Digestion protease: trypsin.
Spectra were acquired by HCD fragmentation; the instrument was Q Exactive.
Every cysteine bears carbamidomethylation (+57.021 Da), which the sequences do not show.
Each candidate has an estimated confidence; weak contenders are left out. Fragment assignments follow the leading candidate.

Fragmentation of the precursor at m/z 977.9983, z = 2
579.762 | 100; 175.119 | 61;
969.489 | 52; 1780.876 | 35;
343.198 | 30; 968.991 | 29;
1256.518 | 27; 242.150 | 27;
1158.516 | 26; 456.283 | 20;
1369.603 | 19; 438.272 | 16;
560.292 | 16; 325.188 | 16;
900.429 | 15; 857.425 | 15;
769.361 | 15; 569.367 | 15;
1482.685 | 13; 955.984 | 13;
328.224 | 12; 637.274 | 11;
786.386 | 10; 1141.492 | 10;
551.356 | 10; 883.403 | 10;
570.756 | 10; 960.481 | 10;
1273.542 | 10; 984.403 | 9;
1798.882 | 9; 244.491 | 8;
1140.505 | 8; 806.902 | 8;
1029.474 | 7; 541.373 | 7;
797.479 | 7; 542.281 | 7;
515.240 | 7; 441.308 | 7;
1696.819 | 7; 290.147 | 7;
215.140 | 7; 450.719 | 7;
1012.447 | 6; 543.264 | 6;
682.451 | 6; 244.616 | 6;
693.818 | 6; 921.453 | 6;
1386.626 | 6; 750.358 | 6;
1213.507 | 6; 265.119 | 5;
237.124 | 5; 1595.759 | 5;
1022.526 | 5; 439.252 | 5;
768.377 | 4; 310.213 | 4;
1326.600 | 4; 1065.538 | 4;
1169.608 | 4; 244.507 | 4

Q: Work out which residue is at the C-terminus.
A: Arginine, symbol R.

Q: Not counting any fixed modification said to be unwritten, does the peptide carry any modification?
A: Nope.

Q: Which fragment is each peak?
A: 175.119 = y1, 290.147 = y2, 560.292 = y4, 786.386 = y6, 900.429 = y7, 1029.474 = y8, 515.240 = y8(2+), 1158.516 = y9, 579.762 = y9(2+), 1273.542 = y10, 637.274 = y10(2+), 1386.626 = y11, 693.818 = y11(2+), 750.358 = y12(2+), 806.902 = y13(2+), 857.425 = y14(2+), 921.453 = y15(2+), 242.150 = b2, 343.198 = b3, 456.283 = b4, 569.367 = b5, 682.451 = b6, 797.479 = b7, 1169.608 = b10, 1780.876 = b15, 542.281 = y4-H2O, 543.264 = y4-NH3, 768.377 = y6-H2O, 769.361 = y6-NH3, 883.403 = y7-NH3, 1012.447 = y8-NH3, 1140.505 = y9-H2O, 1141.492 = y9-NH3, 570.756 = y9-H2O(2+), 1256.518 = y10-NH3, 1369.603 = y11-NH3, 1482.685 = y12-NH3, 1595.759 = y13-NH3, 1696.819 = y14-NH3, 325.188 = b3-H2O, 438.272 = b4-H2O, 439.252 = b4-NH3, 551.356 = b5-H2O, 541.373 = a5, 968.991 = precursor-H2O(2+), 969.489 = precursor-NH3(2+), 215.140 = int TL, 310.213 = int TLL-H2O, 328.224 = int TLL, 441.308 = int TLLI

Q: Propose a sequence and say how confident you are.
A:
  LQTLLIDEENPENRDR	confident, 99%

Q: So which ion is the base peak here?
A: Ion y9(2+) is the peak at m/z 579.762: the last 9 residues (EENPENRDR), charge 2+.

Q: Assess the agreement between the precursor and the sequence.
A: Expected m/z 977.9951; deviation +3.3 ppm.